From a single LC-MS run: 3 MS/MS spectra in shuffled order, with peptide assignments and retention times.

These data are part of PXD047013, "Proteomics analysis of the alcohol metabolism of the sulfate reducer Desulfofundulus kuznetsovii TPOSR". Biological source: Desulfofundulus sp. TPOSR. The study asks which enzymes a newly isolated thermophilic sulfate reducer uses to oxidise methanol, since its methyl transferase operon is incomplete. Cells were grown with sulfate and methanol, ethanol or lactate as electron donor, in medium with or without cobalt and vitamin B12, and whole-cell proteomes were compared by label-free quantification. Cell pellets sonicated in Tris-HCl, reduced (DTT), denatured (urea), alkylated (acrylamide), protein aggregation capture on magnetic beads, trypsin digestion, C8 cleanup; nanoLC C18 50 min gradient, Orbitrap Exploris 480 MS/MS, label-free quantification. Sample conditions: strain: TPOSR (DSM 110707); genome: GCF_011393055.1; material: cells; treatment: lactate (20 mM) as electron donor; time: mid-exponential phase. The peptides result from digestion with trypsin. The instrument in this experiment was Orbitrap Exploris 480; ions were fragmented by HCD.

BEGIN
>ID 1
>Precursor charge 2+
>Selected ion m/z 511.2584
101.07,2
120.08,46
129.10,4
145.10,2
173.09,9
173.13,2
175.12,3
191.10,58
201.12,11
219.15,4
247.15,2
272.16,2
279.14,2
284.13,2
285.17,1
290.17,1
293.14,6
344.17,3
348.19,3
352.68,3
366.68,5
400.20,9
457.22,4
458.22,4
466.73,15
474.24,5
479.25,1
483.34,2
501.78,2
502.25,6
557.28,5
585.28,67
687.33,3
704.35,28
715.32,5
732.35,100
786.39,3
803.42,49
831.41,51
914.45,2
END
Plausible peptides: {"RQDGQFVTA": "99%"}
Labelled peaks:
y2	191.10
y3	290.17
b2	285.17
b3	400.20
b4	457.22
b5	585.28
b5^2	293.14
b6	732.35
b6^2	366.68
b7	831.41
b8^2	466.73
y2-H2O	173.09
y3-H2O	272.16
b5-H2O^2	284.13
b6-NH3	715.32
b8-H2O	914.45
b8-NH3^2	458.22
a5	557.28
a6	704.35
a7	803.42
precursor-H2O^2	502.25
int. VT-CO	173.13
int. VT	201.12
int. FV-CO	219.15
int. FV	247.15
int. FVT	348.19
immonium Q	101.07
immonium F	120.08
Elution time: 14.8 minutes

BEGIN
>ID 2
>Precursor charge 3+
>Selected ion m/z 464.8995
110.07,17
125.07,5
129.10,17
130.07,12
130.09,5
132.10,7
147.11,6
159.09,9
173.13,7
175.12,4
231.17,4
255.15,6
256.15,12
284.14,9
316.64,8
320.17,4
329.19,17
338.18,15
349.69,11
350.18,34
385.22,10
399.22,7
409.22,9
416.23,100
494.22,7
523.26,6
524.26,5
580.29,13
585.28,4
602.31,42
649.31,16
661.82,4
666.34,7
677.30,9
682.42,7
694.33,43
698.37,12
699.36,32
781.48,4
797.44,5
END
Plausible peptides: {"SLHANGNPWSGPR": "99%"}
Labelled peaks:
y1	175.12
y3	329.19
y4	416.23
y5	602.31
y6	699.36
y6^2	350.18
b3	338.18
b4	409.22
b5	523.26
b6	580.29
b7	694.33
y2-NH3	255.15
y5-NH3	585.28
b3-H2O	320.17
b7-NH3	677.30
a2	173.13
a7	666.34
int. PW-CO	256.15
int. PW	284.14
immonium H	110.07
immonium W	159.09
Elution time: 16.1 minutes

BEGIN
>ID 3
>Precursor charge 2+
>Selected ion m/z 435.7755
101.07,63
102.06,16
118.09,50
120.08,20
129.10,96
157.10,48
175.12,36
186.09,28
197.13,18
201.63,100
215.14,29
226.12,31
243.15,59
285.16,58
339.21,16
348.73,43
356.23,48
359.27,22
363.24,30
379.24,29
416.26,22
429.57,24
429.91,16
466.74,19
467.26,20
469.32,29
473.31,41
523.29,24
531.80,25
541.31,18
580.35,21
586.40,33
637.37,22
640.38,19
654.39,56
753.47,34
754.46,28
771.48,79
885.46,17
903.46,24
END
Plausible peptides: {"VGQINKLV": "99%"}
Labelled peaks:
y1	118.09
y3	359.27
y4	473.31
y5	586.40
y7	771.48
b2	157.10
b3	285.16
b6	640.38
b7	753.47
y7-NH3	754.46
a2	129.10
int. INK	356.23
int. INKL	469.32
immonium Q	101.07
Elution time: 20.0 minutes